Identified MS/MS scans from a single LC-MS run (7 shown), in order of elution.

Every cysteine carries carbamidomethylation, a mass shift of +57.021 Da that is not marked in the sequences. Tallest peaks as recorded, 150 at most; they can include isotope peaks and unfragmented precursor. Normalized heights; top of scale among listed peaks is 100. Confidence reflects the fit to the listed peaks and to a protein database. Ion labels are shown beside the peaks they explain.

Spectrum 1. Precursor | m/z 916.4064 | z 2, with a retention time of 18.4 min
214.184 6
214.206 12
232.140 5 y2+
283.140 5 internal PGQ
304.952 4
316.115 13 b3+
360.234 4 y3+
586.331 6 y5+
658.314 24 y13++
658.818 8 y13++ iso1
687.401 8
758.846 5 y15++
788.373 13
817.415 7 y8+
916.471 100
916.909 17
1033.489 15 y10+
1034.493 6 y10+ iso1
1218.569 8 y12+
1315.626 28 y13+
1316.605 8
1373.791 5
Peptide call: [Acetyl]-SADSNPGQSEGSSPEKGR (0.90)
Mods: acetylation on the N-terminus
Calculated mass: 1830.7980 Da
Mass error: +0.1 ppm
Bond coverage: 8 of 17

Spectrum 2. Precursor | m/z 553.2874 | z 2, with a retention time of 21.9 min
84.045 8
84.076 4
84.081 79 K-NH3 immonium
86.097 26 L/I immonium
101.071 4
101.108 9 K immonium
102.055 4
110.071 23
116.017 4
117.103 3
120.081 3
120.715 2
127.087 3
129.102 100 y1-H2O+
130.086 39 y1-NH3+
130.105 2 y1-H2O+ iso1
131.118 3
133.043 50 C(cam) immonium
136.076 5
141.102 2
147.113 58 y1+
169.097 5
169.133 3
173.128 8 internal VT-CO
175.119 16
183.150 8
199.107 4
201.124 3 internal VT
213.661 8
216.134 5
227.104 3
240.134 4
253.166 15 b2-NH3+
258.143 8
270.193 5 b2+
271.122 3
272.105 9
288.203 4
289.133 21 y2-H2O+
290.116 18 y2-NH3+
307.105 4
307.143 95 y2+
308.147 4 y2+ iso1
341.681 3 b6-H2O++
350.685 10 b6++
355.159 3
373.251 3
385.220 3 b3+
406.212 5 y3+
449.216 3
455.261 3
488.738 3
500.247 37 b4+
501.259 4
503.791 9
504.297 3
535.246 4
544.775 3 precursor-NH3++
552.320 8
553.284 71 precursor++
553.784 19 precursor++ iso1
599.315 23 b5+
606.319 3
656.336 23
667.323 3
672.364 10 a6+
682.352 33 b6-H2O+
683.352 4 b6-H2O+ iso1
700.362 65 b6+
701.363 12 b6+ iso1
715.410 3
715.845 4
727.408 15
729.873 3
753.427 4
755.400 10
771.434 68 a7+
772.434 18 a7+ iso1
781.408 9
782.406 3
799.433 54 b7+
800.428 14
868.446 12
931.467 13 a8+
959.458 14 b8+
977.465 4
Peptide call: LRDDVTVCK (0.99)
Mods: only the fixed ones
Calculated mass: 1104.5597 Da
Mass error: +0.5 ppm
Bond coverage: 7 of 8

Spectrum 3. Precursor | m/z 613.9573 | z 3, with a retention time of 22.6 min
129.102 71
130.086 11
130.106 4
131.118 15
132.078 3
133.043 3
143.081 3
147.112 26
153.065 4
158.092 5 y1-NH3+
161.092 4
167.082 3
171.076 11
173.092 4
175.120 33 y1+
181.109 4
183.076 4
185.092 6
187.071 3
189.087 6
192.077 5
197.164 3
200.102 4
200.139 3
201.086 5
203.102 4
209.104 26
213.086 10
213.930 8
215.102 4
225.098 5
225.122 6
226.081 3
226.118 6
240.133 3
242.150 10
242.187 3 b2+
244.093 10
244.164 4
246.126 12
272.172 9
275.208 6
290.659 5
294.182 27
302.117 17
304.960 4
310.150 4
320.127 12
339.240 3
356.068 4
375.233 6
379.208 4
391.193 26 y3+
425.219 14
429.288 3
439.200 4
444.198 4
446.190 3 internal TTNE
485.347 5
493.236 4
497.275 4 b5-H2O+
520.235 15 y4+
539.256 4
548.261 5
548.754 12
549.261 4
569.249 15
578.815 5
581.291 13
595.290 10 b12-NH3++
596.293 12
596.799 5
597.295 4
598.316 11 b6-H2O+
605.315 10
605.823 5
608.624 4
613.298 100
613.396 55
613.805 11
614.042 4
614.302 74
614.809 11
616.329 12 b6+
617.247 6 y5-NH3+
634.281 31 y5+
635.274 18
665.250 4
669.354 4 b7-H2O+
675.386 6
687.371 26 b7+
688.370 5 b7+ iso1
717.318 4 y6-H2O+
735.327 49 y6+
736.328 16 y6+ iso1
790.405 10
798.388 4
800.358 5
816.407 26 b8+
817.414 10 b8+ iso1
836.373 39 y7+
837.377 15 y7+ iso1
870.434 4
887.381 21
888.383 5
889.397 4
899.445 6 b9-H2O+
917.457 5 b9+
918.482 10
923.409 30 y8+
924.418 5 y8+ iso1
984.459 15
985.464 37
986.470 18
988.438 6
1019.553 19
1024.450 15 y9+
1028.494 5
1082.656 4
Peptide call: KLDASTAETSTTNESER (0.99)
Mods: none
Calculated mass: 1838.8494 Da
Mass error: +0.4 ppm
Bond coverage: 11 of 16
Apparently also in the isolation window: AHTKDGLGFGPK (2+, m/z 614.33): 147.112 y1+, 209.104 b2+, 244.164 y2+, 310.150 b3+, 675.386 y7+, 790.405 y8+, 1019.553 y10+

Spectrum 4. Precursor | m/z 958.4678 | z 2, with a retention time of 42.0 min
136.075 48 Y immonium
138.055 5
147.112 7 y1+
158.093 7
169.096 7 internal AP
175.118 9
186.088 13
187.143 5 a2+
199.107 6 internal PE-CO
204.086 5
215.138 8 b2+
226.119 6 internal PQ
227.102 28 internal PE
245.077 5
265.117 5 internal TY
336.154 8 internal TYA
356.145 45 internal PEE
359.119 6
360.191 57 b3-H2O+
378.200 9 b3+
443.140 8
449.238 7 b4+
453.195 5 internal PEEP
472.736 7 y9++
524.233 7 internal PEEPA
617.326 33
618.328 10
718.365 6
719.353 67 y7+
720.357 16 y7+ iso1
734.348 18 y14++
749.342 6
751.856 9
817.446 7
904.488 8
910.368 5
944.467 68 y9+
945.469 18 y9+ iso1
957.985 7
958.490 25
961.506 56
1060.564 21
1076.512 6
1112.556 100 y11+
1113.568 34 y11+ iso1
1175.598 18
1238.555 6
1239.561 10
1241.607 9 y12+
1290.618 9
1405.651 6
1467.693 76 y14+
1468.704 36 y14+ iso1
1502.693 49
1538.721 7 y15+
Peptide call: LTYAPEEPAPQPSAETSK (0.90)
Mods: none
Calculated mass: 1914.9211 Da
Mass error: -0.0 ppm
Bond coverage: 8 of 17

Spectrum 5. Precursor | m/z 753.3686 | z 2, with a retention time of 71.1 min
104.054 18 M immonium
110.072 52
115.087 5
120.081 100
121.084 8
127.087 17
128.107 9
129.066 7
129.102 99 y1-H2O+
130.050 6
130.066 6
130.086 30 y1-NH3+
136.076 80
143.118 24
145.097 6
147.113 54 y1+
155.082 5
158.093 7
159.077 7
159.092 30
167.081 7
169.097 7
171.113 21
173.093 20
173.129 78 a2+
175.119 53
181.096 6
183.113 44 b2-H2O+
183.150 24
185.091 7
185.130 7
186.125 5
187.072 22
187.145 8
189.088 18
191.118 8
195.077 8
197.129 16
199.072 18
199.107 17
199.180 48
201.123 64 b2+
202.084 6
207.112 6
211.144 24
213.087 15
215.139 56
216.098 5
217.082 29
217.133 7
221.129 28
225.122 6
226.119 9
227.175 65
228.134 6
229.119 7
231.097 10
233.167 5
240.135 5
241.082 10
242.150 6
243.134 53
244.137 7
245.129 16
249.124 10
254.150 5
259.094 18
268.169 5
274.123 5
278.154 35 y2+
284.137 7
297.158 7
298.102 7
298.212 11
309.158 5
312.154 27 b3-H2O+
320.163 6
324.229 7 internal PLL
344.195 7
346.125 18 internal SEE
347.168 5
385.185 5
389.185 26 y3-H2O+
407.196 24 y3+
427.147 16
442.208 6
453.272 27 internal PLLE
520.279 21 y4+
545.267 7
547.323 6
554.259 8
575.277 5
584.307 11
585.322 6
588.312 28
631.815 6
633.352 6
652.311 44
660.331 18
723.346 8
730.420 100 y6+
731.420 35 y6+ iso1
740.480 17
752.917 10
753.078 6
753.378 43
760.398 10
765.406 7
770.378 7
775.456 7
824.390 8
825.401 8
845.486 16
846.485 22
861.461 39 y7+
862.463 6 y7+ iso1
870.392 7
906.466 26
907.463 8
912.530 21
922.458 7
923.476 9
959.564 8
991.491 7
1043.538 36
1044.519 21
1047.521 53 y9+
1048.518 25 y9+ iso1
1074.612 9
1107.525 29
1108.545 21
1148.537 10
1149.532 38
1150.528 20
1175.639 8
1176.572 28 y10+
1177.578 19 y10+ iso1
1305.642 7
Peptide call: LSEEGEMPLLEMK (0.99)
Mods: none
Calculated mass: 1504.7153 Da
Mass error: +4.9 ppm
Bond coverage: 9 of 12

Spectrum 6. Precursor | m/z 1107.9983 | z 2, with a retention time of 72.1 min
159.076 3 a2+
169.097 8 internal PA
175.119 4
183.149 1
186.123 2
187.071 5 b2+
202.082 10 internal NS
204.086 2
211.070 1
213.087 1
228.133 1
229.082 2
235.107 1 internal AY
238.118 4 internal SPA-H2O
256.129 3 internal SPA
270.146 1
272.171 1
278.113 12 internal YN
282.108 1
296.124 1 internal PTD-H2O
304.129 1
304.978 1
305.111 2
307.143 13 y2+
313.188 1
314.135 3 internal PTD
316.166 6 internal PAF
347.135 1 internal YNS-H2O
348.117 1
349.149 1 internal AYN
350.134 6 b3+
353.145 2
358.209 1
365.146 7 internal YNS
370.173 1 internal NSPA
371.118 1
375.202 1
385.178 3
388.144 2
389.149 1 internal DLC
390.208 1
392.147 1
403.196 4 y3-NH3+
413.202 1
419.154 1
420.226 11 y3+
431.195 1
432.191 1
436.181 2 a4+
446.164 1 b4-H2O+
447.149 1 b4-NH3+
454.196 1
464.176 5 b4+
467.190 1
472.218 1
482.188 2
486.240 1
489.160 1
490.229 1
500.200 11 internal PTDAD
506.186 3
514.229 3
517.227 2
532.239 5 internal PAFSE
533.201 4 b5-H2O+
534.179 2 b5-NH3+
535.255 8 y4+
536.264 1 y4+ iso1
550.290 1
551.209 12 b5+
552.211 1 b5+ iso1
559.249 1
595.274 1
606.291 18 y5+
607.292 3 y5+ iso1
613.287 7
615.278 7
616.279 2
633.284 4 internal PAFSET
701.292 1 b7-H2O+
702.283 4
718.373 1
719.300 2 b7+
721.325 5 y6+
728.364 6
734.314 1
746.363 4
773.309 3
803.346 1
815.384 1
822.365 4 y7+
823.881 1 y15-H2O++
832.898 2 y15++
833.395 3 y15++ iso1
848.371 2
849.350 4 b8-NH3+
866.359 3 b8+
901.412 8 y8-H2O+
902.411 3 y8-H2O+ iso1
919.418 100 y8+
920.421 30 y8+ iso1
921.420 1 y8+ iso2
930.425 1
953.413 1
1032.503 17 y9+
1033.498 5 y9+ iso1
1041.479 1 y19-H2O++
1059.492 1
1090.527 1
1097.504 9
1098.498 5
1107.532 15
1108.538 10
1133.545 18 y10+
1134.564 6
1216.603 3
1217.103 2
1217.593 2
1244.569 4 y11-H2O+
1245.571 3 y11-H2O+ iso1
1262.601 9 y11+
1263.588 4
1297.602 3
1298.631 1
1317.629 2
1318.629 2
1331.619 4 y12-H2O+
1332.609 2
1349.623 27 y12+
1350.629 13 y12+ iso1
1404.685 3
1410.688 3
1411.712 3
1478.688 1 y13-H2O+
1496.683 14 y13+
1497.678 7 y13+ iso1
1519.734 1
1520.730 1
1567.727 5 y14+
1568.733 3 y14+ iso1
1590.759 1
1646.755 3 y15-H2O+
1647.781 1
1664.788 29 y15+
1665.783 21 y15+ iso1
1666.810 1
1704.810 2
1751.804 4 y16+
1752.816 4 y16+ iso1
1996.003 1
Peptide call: DAYNSPAFSETLPTDADLCK (0.99)
Mods: only the fixed ones
Calculated mass: 2213.9787 Da
Mass error: +1.5 ppm
Bond coverage: 17 of 19

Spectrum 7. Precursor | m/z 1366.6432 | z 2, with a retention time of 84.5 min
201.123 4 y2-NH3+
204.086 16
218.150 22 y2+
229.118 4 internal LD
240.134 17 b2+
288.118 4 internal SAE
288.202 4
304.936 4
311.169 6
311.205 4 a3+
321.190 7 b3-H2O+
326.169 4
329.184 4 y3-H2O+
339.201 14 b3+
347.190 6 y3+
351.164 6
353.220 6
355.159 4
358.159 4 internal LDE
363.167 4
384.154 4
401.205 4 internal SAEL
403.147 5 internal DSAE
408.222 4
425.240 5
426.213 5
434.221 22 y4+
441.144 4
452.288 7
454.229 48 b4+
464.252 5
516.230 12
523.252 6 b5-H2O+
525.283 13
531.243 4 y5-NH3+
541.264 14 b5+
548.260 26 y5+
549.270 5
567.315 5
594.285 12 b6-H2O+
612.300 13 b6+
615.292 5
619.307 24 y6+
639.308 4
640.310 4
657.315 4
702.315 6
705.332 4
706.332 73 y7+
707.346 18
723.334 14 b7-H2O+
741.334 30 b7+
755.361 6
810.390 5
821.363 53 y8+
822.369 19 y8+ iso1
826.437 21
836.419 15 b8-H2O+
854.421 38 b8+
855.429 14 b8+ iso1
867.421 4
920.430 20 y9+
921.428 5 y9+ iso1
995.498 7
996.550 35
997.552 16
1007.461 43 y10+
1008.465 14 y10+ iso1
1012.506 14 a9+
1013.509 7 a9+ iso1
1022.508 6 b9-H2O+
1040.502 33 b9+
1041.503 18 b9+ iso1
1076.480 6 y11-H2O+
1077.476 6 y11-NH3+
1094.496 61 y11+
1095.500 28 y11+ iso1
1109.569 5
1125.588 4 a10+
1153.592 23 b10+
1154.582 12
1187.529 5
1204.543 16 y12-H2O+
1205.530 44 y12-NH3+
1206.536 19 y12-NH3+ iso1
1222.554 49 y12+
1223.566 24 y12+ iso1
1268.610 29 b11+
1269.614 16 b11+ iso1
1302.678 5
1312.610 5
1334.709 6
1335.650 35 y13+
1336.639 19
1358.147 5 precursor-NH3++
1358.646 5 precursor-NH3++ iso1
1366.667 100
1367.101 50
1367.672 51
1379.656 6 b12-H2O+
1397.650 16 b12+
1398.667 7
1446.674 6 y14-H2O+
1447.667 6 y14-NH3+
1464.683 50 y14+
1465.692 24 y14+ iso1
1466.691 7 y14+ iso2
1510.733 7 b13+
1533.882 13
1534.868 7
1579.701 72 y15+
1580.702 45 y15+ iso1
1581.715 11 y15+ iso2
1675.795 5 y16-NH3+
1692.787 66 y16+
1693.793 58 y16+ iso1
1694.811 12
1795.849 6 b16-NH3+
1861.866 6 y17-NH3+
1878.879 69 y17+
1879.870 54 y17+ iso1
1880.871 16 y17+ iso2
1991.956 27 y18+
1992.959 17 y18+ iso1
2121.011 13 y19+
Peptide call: [Gln->pyro-Glu]-QKVDSAELWLDEIQSSVDSANSEAK (0.99)
Mods: cyclisation to pyroglutamate on the N-terminus
Calculated mass: 2731.2824 Da
Mass error: -3.9 ppm
Bond coverage: 22 of 24

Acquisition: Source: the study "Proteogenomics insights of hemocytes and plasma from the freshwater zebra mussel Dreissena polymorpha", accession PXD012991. The sample derives from Dreissena polymorpha. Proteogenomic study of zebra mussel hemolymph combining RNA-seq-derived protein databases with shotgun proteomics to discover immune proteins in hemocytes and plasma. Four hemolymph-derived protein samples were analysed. The peptides come from proteins digested with trypsin. The instrument used was Q Exactive.